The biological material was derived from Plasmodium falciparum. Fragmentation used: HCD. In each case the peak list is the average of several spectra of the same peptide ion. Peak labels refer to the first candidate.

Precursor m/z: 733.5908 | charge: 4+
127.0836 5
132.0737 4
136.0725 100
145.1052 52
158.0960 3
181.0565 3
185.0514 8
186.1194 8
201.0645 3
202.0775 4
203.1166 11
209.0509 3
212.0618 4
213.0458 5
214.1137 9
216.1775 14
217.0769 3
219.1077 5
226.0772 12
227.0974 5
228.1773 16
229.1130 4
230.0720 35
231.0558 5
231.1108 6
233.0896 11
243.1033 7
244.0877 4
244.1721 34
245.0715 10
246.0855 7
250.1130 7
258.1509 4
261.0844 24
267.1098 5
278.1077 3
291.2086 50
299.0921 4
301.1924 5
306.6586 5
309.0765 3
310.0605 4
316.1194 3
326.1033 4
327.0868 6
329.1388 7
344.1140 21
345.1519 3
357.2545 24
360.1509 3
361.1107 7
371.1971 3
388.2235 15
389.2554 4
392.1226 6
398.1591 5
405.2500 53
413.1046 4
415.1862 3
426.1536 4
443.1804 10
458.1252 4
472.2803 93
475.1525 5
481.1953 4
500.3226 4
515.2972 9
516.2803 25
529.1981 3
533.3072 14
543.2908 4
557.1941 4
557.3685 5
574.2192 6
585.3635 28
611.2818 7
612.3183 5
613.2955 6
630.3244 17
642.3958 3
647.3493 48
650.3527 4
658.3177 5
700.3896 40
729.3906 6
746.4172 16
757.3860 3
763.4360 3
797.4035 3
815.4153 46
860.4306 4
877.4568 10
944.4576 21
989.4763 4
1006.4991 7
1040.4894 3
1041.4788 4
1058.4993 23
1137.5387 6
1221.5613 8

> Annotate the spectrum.
136.0725 Y immonium; 145.1052 whole tag; 186.1194 int NV-CO; 202.0775 int ND-CO; 203.1166 int VM-CO; 214.1137 int NV; 216.1775 a1; 217.0769 int DE-CO; 226.0772 int EN-H2O; 229.1130 int ID; 230.0720 int ND; 231.0558 int DD; 231.1108 int VM; 233.0896 int ME-CO; 243.1033 int NQ; 244.0877 int EN; 244.1721 b1; 245.0715 int DE; 246.0855 int MN; 250.1130 int NY-CO; 261.0844 int ME; 278.1077 int NY; 291.2086 y1; 329.1388 int DNV; 344.1140 int NDN; 345.1519 int NVM; 357.2545 b2; 360.1509 int VME; 361.1107 int MND; 388.2235 y2-NH3; 392.1226 int MEM; 405.2500 y2; 443.1804 int NDNV; 472.2803 b3; 475.1525 int MNDN; 515.2972 y3-H2O; 516.2803 y3-NH3; 533.3072 y3; 557.3685 a4; 585.3635 b4; 630.3244 y4-NH3; 647.3493 y4; 700.3896 b5; 729.3906 y5-NH3; 746.4172 y5; 797.4035 b6-H2O; 815.4153 b6; 860.4306 y6-NH3; 877.4568 y6; 944.4576 b7; 989.4763 y7-NH3; 1006.4991 y7; 1040.4894 b8-H2O; 1041.4788 b8-NH3; 1058.4993 b8; 1137.5387 y8; 1221.5613 b9

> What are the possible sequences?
{"[+144.1021]-VIDLDDENYMNDNVMEMVNQNK[+144.1021]": "99%"}

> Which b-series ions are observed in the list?
b1, b2, b3, b4, b5, b6, b7, b8 and b9.

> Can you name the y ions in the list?
y1, y2, y3, y4, y5, y6, y7 and y8.